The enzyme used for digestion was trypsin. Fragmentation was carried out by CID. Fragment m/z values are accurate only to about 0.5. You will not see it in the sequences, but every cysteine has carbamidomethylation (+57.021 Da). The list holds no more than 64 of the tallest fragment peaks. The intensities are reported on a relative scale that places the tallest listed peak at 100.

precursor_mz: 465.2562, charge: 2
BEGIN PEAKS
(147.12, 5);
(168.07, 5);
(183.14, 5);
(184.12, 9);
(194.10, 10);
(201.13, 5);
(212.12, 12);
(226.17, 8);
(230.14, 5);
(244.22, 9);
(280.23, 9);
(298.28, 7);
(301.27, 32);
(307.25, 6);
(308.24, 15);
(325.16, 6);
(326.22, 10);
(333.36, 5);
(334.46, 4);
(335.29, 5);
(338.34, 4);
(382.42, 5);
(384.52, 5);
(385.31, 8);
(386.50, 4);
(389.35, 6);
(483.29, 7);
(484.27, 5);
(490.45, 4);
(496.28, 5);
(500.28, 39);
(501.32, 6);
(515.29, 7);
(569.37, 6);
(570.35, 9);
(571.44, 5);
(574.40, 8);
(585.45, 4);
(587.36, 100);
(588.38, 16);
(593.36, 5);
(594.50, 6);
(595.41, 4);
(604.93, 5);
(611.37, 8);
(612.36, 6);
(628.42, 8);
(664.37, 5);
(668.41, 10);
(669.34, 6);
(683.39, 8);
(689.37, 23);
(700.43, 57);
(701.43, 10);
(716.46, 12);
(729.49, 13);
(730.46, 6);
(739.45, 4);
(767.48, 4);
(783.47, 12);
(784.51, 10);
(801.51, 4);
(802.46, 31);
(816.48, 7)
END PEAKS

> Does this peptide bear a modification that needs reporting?
No, there is none to report.

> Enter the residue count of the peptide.
It has 9 residues.

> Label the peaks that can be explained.
147.12 → y1
244.22 → y2
301.27 → y3
500.28 → y5
587.36 → y6
700.43 → y7
801.51 → y8
230.14 → b2
501.32 → b5
783.47 → b8
226.17 → y2-H2O
569.37 → y6-H2O
570.35 → y6-NH3
683.39 → y7-NH3
212.12 → b2-H2O
325.16 → b3-H2O
326.22 → b3-NH3
611.37 → b6-H2O
668.41 → b7-H2O
588.38 → y6 M+1
701.43 → y7 M+1

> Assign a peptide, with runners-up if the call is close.
QTISAQGPK - 0.99

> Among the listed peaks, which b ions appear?
b2, b5 and b8.